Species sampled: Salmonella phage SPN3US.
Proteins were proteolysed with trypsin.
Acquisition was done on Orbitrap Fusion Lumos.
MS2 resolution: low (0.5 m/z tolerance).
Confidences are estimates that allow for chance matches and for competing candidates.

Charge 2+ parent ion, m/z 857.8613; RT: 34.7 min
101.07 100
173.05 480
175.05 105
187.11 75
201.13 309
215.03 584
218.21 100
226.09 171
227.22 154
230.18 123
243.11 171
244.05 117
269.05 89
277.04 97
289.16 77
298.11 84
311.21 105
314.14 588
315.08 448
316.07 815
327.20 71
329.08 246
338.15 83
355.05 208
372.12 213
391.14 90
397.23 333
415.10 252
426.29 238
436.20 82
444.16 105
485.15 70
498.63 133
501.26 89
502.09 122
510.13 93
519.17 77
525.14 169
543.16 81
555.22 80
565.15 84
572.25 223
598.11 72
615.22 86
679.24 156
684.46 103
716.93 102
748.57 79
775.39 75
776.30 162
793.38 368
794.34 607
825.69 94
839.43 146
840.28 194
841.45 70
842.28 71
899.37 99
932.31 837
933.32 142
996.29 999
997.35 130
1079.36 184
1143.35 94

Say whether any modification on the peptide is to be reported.
Yes, the peptide bears oxidation on M6 and oxidation on M12.

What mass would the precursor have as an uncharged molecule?
(m/z − 1.00728) × 2 = 1713.708 Da.

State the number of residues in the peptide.
Peptide length = 14 residues.

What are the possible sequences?
SIQNEM(+15.99)PGYNEM(+15.99)NR (prob. 0.99)

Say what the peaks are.
y1: 175.05
y2: 289.16
y3: 436.20
y4: 565.15
y5: 679.24
y6: 842.28
y7: 899.37
y8: 996.29
y8^2: 498.63
y9: 1143.35
b2: 201.13
b3: 329.08
b5: 572.25
b3-18: 311.21
b4-17: 426.29
b5-17: 555.22
a2: 173.05
a4: 415.10
y8 isotope: 997.35

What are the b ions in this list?
b2, b3 and b5.

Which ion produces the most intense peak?
The m/z 996.29 peak is y8, meaning the last 8 residues (PGYNEMNR), charge 1+.

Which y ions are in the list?
y1, y2, y3, y4, y5, y6, y7, y8 and y9.

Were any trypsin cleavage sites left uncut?
The peptide contains none.